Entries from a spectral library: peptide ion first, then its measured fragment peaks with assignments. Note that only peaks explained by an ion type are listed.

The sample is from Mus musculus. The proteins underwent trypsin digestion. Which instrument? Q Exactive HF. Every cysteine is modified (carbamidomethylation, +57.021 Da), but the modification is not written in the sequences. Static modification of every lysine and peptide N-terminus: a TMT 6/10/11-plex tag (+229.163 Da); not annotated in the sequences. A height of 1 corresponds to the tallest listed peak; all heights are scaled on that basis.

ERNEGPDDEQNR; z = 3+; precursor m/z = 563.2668
#1 158.092/0.293 y1-17
#2 175.119/1.000 y1
#3 213.087/0.193 internal PD
#4 230.170/0.947 intact tag
#5 258.161/0.102 b2^2+
#6 315.182/0.104 b3^2+
#7 379.703/0.217 b4^2+
#8 408.215/0.116 b5^2+
#9 417.220/0.208 y3
#10 498.287/0.190 b2-17
#11 514.255/0.385 b7^2+
#12 546.264/0.435 y4
#13 571.767/0.785 b8^2+
#14 612.331/0.331 b3-17
#15 661.291/0.429 y5
#16 741.372/0.113 b4-17
#17 776.315/0.112 y6
#18 873.371/0.107 y7
Match probability: 0.99

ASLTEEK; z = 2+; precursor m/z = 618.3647
#1 230.170/1.000 intact tag
#2 273.212/0.115 a1
#3 301.207/0.150 b1
#4 360.244/0.048 a2
#5 376.276/0.298 y1
#6 388.239/0.177 b2
#7 473.328/0.065 a3
#8 501.324/0.062 b3
#9 505.318/0.081 y2
#10 602.371/0.061 b4
#11 634.362/0.054 y3
#12 731.414/0.064 b5
#13 735.409/0.050 y4
#14 860.457/0.044 b6
#15 935.525/0.066 y6
Match probability: 0.99

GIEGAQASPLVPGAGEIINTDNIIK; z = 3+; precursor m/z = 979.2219
#1 155.082/0.199 internal PG
#2 183.149/0.419 internal PL-28
#3 211.144/0.324 internal PL
#4 226.119/0.226 internal PGA
#5 230.170/0.737 intact tag
#6 372.281/0.080 a2
#7 376.276/1.000 y1
#8 400.276/0.212 b2
#9 412.182/0.711 internal PGAGE
#10 489.360/0.801 y2
#11 525.267/0.226 internal PGAGEI
#12 529.318/0.352 b3
#13 586.340/0.481 b4
#14 602.444/0.182 y3
#15 657.376/0.695 b5
#16 716.486/0.314 y4
#17 785.436/0.649 b6
#18 831.513/0.144 y5
#19 856.473/0.697 b7
#20 915.510/0.151 a8
#21 925.495/0.630 b8-18
#22 932.562/0.133 y6
#23 943.504/0.936 b8
#24 1046.605/0.175 y7
#25 1153.642/0.364 b10
#26 1159.687/0.147 y8
#27 1252.711/0.228 b11
Match probability: 0.99